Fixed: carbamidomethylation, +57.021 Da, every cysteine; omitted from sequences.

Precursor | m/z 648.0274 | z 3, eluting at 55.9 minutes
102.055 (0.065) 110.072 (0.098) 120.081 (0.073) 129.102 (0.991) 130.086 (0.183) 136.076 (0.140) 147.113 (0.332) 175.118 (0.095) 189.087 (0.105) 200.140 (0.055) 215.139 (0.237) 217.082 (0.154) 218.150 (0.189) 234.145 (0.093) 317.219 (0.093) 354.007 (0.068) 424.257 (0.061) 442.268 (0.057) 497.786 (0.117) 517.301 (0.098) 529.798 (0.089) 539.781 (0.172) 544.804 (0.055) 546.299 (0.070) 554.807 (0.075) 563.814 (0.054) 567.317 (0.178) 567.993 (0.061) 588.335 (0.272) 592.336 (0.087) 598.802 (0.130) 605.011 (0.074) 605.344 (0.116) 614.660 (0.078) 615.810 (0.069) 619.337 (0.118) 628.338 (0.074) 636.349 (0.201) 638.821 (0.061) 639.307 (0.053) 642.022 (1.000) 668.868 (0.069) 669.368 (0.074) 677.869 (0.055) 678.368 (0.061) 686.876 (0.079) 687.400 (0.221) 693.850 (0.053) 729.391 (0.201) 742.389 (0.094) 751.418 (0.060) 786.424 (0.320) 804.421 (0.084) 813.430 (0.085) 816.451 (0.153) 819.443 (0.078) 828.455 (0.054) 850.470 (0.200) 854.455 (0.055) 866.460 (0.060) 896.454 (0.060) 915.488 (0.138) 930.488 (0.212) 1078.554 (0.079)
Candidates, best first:
  ELKAQKADKNEVAAEVAK (0.99)
Elemental formula: C83H144N24O29; Intensity explained: 70%; Bond coverage: 14 of 17; From protein: Methionine--tRNA ligase, cytoplasmic (MARS1, P56192); Residues: 858-875; Taxon: Homo sapiens; Order not shown by the fragments: K6-D8, A14-E15
Annotation:
a1: 102.055
y1-H2O: 129.102
y1-NH3: 130.086
y1: 147.113
y2-H2O: 200.140
a2: 215.139
y2: 218.150
y3: 317.219
b4-H2O: 424.257
b4: 442.268
b9-H2O 2+: 497.786
y5: 517.301
y10 2+: 529.798
b10-H2O 2+: 554.807
b10 2+: 563.814
y16 3+: 567.317
y6: 588.335
y17 3+: 605.011
y17 3+ 13C: 605.344
b11-H2O 2+: 619.337
b11 2+: 628.338
parent-H2O 3+: 642.022
b12-H2O 2+: 668.868
b12-H2O 2+ 13C: 669.368
b12 2+: 677.869
y13-NH3 2+: 678.368
y13 2+: 686.876
y7: 687.400
y14-NH3 2+: 742.389
y15 2+: 786.424
b15-H2O 2+: 804.421
b15 2+: 813.430
y8: 816.451
y16 2+: 850.470
b16-NH3 2+: 854.455
y9: 930.488

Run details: Sample: Homo sapiens. Experimental condition: strain: HCC1937; material: cells; extract: HLA class I bound peptides (immunoprecipitation); method: Q Exactive. The spectra were recorded with HCD fragmentation.